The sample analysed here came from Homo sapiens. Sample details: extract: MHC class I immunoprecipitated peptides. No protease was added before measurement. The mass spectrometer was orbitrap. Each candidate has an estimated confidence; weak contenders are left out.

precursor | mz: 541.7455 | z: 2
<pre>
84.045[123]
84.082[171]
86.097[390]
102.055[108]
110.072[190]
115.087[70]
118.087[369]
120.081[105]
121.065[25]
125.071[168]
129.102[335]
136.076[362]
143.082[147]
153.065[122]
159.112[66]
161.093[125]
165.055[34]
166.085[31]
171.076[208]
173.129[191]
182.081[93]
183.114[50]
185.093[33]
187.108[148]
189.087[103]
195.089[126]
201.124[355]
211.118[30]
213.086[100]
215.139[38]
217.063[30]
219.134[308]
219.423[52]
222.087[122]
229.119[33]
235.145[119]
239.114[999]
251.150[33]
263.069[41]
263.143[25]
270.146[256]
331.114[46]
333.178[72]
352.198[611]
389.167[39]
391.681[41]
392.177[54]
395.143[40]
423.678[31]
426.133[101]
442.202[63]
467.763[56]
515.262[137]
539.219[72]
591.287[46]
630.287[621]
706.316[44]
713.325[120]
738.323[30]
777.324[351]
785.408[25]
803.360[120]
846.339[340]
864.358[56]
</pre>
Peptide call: THIYDM[+15.9949]STV
Probability correct: 0.99
Alternatives: -
PTMs: oxidation on M6
Chemical formula: C46H71N11O17S
Calculated monoisotopic mass: 1081.4750 Da
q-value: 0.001
Protein match: Splicing factor 3B subunit 2 (SF3B2, Q13435)
Measured neutral mass: 1081.476 Da
Order taken from the database: T1-H2
Explained peaks: L/I immonium 86.097 | H immonium 110.072 | y1 118.087 | Y immonium 136.076 | internal ST-CO 161.093 | internal ST-H2O 171.076 | internal ST 189.087 | y2-H2O 201.124 | a2 211.118 | y2 219.134 | b2 239.114 | internal HI 251.150 | internal DM[+15.9949] 263.069 | b3 352.198 | b6²⁺ 389.167 | b7-H2O²⁺ 423.678 | internal YDM[+15.9949] 426.133 | b4 515.262 | internal IYDM[+15.9949] 539.219 | b5 630.287 | b6-CH4SO 713.325 | b6 777.324 | b7-H2O 846.339 | b7 864.358